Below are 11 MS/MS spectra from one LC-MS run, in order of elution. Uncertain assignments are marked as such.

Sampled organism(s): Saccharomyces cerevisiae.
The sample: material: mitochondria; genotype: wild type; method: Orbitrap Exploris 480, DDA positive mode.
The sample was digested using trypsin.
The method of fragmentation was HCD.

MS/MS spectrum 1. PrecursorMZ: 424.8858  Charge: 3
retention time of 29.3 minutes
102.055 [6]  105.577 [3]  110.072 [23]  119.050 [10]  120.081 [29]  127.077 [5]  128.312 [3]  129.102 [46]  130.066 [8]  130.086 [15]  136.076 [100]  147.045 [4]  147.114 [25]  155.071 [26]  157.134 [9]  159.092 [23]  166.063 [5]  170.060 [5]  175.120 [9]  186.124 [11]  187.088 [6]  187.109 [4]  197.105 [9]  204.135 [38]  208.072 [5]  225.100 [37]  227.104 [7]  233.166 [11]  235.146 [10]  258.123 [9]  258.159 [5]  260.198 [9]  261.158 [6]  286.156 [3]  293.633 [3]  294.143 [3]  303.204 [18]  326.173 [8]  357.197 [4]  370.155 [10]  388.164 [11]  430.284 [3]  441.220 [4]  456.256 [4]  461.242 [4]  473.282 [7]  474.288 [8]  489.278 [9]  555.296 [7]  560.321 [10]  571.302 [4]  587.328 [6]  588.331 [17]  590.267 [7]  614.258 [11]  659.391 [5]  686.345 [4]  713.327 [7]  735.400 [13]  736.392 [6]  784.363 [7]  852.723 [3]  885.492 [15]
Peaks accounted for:
147.11 y1
204.14 y2
303.20 y3
489.28 y4
560.32 y5
659.39 y6
885.49 y8
555.30 y10²⁺
388.16 b3
614.26 b5
713.33 b6
784.36 b7
129.10 y1-H2O
130.09 y1-NH3
186.12 y2-H2O
187.11 y2-NH3
370.16 b3-H2O
197.11 internal SH-CO
225.10 internal SH
227.10 internal PE
258.12 internal AW
258.16 internal WV-CO
286.16 internal WV
326.17 internal PEV
357.20 internal VAW
102.06 immonium E
110.07 immonium H
136.08 immonium Y
159.09 immonium W
Hits: {"YSHPEVAWVGK": 0.99}
PTMs: none; Chemical formula: C60H85N15O16; Bonds covered: 8 of 10; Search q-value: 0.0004; Species: Saccharomyces cerevisiae

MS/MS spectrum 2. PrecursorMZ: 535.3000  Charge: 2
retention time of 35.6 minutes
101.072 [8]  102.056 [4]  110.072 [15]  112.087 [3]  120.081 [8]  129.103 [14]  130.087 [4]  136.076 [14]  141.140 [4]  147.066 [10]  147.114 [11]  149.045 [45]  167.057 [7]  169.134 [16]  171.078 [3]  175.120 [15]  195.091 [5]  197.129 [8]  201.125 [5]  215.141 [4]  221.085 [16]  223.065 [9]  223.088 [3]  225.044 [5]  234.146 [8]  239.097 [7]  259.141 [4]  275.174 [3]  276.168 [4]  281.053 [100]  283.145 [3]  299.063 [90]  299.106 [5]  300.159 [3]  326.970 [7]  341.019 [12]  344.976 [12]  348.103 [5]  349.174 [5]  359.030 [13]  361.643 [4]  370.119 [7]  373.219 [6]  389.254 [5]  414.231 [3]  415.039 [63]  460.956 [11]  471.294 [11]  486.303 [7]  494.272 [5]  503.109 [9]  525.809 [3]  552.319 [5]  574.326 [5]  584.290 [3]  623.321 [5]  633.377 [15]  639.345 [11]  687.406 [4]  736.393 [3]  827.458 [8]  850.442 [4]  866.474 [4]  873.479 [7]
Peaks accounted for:
175.12 y1
276.17 y2
373.22 y3
486.30 y4
633.38 y5
827.46 y7
414.23 y7²⁺
300.16 b3
584.29 b5
259.14 y2-NH3
215.14 a2
102.06 immonium E
110.07 immonium H
112.09 immonium R-NH3
120.08 immonium F
Hits: {"LEGHFLPTR": 0.85}
PTMs: none; Chemical formula: C49H76N14O13; Bonds covered: 7 of 8; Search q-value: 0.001; Species: Saccharomyces cerevisiae

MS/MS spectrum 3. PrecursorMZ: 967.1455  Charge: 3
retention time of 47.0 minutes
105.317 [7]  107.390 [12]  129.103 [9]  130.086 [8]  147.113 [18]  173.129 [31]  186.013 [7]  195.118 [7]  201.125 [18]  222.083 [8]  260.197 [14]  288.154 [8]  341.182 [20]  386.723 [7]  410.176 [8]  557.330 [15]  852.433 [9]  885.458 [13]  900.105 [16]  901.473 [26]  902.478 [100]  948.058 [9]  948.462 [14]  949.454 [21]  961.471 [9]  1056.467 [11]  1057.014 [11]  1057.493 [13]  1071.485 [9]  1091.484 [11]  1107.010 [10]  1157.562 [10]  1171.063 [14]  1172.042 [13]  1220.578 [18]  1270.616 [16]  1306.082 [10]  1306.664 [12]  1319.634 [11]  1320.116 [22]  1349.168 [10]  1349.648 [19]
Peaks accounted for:
147.11 y1
260.20 y2
852.43 y7
885.46 y15²⁺
1349.65 y23²⁺
900.11 y23³⁺
201.13 b2
1320.12 b23²⁺
129.10 y1-H2O
130.09 y1-NH3
173.13 a2
Hits: {"VTEAHDNM(+15.99)SKDITLVFQTSNYLDLK selected as M+1": 0.55}

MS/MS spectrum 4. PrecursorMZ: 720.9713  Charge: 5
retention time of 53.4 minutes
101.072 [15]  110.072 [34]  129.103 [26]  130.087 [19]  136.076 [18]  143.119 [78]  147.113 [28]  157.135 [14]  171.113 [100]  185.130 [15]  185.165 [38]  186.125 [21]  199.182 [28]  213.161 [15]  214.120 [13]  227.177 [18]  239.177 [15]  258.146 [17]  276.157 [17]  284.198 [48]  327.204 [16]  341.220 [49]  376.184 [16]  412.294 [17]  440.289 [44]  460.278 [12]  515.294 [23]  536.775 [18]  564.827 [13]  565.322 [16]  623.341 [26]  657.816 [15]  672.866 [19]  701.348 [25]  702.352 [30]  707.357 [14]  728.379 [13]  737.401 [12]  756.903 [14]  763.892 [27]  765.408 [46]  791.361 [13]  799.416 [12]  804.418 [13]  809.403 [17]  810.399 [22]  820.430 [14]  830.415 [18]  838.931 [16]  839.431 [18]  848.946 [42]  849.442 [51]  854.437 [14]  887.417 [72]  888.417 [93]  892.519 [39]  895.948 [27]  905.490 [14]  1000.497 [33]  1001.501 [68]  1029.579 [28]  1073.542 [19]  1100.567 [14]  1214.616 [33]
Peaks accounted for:
147.11 y1
276.16 y2
460.28 y4
623.34 y5
892.52 y8
1029.58 y9
515.29 y9²⁺
564.83 y10²⁺
672.87 y12²⁺
765.41 y14²⁺
838.93 y15²⁺
895.95 y16²⁺
1073.54 y20²⁺
171.11 b2
284.20 b3
440.29 b5
820.43 b17²⁺
848.95 b18²⁺
905.49 b19²⁺
129.10 y1-H2O
130.09 y1-NH3
258.15 y2-H2O
728.38 y13-NH3²⁺
830.42 y15-NH3²⁺
143.12 a2
412.29 a5
157.14 internal AL-CO
185.13 internal AL
185.17 internal LV-CO
213.16 internal LV
341.22 internal ALVG
101.07 immonium Q
110.07 immonium H
136.08 immonium Y
839.43 y15²⁺ 13C
849.44 b18²⁺ 13C
Hits: {"VALVGDAAHTTHPLAGQGLNM(+15.99)GQTDVHGLVYALEK selected as M+1": 0.50, "VALVGDAAHTTHPLAGQGLN(+0.98)M(+15.99)GQTDVHGLVYALEK": 0.15}
The extra dalton could be deamidation or an isotope peak.

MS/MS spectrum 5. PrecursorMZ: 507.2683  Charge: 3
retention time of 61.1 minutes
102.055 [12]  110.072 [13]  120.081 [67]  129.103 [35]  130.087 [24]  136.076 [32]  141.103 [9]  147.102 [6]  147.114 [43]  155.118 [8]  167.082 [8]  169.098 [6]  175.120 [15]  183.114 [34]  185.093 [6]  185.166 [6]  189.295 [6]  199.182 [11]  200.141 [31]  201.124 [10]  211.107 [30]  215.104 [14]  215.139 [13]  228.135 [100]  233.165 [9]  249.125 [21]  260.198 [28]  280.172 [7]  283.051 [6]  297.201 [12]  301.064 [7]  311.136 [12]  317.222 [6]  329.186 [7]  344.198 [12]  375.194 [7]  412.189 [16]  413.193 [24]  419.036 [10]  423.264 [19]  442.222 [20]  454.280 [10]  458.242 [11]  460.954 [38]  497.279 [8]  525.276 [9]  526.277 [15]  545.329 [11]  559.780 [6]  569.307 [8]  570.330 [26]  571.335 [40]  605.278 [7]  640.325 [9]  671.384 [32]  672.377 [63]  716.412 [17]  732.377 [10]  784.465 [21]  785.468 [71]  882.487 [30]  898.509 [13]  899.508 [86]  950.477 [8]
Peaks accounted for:
147.11 y1
260.20 y2
317.22 y3
454.28 y4
569.31 y5
732.38 y6
950.48 y8
215.10 b2
129.10 y1-H2O
130.09 y1-NH3
423.26 b4-H2O
102.06 immonium E
110.07 immonium H
120.08 immonium F
136.08 immonium Y
Hits: {"VDLLEFAYN(+0.98)HGIK": 0.99}
PTMs: deamidation on N9; Chemical formula: C71H106N16O21; Bonds covered: 8 of 12; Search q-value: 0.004; Species: Saccharomyces cerevisiae

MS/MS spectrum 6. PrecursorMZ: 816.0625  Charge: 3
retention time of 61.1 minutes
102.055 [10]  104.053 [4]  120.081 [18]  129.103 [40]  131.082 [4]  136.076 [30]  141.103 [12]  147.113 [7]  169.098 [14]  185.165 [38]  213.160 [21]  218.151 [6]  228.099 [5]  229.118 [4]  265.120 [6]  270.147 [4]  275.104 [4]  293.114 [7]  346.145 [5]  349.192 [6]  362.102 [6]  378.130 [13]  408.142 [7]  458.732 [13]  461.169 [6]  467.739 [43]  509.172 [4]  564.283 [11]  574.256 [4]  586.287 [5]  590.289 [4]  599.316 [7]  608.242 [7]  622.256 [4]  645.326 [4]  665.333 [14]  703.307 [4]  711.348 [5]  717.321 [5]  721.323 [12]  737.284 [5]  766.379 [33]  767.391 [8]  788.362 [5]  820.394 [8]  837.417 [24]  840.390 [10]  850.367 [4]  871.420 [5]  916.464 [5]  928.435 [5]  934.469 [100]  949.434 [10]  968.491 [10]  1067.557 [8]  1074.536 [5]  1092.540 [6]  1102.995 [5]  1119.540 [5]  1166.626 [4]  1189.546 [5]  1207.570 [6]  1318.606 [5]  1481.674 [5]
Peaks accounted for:
711.35 y5
840.39 y6
968.49 y7
1067.56 y8
1166.63 y9
928.44 y15²⁺
1103.00 y18²⁺
102.06 immonium E
104.05 immonium M
120.08 immonium F
136.08 immonium Y
Hits: {"IKDSFN(+0.98)GSDWEVVKEEMIYR": 0.60}

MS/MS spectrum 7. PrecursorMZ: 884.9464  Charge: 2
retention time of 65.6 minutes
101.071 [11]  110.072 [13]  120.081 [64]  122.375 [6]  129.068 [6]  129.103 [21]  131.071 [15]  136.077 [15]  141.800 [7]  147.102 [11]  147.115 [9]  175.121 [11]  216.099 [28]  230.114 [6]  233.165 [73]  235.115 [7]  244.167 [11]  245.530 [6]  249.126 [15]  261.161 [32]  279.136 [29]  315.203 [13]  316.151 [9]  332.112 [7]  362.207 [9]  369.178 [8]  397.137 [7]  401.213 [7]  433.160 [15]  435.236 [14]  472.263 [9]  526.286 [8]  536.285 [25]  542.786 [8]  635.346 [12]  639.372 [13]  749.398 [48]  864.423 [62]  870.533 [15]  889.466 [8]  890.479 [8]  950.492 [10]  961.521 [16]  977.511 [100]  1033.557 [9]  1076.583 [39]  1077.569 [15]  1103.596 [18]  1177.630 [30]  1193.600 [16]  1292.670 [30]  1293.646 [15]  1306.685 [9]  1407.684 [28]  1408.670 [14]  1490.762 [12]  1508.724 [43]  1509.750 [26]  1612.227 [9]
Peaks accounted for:
279.14 y2
435.24 y3
536.29 y4
635.35 y5
749.40 y6
864.42 y7
977.51 y8
1076.58 y9
1177.63 y10
1292.67 y11
1407.68 y12
1508.72 y13
261.16 b2
362.21 b3
1490.76 b13
233.17 a2
249.13 internal FT
316.15 internal DTV
332.11 internal TDD
433.16 internal TDDT
120.08 immonium F
136.08 immonium Y
Hits: {"LFTDDTVLDNVTRPY": 0.99}
PTMs: none; Chemical formula: C79H121N19O27; Bonds covered: 12 of 14; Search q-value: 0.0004; Species: Saccharomyces cerevisiae

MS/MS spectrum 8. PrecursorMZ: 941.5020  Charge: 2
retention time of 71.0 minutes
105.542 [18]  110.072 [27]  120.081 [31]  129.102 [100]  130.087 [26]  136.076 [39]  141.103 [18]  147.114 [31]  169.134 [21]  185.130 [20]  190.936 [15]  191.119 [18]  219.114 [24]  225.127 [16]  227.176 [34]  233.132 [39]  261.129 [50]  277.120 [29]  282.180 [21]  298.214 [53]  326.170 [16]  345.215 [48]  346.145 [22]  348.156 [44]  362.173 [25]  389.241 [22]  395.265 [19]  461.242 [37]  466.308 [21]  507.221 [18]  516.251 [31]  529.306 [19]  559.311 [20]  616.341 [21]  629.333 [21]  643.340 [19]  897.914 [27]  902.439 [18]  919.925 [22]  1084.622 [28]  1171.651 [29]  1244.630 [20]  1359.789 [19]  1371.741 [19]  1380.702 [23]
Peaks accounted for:
147.11 y1
389.24 y3
1084.62 y9
1171.65 y10
1371.74 y12
129.10 y1-H2O
130.09 y1-NH3
136.08 immonium Y
Hits: {"KYMSSLSPWDLAILEK selected as M+1": 0.75}

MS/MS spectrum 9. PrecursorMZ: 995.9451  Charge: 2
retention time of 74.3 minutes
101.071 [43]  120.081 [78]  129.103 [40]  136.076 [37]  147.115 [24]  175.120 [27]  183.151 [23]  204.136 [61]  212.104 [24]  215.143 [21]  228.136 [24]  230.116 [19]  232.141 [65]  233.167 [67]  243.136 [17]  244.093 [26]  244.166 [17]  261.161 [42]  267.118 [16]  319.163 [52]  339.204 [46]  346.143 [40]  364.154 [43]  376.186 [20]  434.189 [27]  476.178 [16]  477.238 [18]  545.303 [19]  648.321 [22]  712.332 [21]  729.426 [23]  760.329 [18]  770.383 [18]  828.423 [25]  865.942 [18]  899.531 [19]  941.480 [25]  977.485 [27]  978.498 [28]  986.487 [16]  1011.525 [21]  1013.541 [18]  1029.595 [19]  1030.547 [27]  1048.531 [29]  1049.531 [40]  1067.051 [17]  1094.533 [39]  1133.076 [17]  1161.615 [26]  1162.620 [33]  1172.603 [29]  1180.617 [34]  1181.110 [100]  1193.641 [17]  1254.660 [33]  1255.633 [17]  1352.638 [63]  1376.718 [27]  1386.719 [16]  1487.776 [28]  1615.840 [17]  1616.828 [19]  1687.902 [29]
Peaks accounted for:
175.12 y1
232.14 y2
770.38 y6
1352.64 y11
267.12 a2
101.07 immonium Q
120.08 immonium F
136.08 immonium Y
Hits: {"YMQTDPNWANFLYN(+0.98)GR": 0.50}

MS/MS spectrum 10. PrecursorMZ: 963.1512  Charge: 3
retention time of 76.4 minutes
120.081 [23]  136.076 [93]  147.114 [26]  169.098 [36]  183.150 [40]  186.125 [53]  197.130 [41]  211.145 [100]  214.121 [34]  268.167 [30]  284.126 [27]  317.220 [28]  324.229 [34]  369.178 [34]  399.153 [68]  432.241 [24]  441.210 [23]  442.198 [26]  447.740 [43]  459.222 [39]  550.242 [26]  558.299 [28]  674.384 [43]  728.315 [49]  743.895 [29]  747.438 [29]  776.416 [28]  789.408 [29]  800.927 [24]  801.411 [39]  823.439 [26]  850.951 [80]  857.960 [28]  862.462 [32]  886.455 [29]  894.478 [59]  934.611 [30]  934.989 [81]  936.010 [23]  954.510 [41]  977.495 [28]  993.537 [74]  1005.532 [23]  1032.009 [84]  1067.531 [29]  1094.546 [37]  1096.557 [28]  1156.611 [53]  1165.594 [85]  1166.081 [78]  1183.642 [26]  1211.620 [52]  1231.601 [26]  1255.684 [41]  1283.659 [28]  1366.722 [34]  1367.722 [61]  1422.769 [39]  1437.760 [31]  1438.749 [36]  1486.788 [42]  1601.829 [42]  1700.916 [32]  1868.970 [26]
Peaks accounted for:
147.11 y1
317.22 y3
432.24 y4
789.41 y7
1094.55 y10
1231.60 y11
1032.01 y18²⁺
1067.53 y19²⁺
1165.59 y21²⁺
459.22 b5
558.30 b6
441.21 b5-H2O
442.20 b5-NH3
268.17 internal PVA
120.08 immonium F
136.08 immonium Y
Hits: {"VASSNVPVAPYEEVITHGFTLDEN(+0.98)GLK": 0.90}
PTMs: deamidation on N24; Chemical formula: C129H199N31O44; Bonds covered: 10 of 26; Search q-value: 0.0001; Species: Saccharomyces cerevisiae

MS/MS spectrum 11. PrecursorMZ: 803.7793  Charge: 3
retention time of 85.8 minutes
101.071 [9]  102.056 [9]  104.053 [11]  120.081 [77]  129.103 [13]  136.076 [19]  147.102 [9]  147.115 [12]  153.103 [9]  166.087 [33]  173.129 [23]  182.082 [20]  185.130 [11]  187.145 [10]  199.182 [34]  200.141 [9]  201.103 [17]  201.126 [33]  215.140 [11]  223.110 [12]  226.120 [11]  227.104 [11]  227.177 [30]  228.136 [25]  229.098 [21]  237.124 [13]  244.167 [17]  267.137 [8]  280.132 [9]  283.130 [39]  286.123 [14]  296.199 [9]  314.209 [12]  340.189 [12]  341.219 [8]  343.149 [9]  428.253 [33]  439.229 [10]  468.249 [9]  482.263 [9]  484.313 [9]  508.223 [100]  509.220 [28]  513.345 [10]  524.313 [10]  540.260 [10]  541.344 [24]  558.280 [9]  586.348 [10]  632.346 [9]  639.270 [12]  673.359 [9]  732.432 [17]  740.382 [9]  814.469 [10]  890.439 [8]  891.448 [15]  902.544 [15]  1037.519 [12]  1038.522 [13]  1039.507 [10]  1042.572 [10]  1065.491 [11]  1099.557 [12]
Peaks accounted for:
147.12 y1
244.17 y2
586.35 y5
814.47 y7
1042.57 y9
673.36 b6
129.10 y1-H2O
228.14 y4-H2O²⁺
341.22 y6-H2O²⁺
101.07 immonium Q
102.06 immonium E
120.08 immonium F
Hits: {"VDFPTIPQ(+0.98)LEILDLDIITQPK": 0.45, "IAIYSGASAGAVEAFVVAPFELVK": 0.10, "VDFPTIPQLEILDLDIITQPK selected as M+1": 0.05}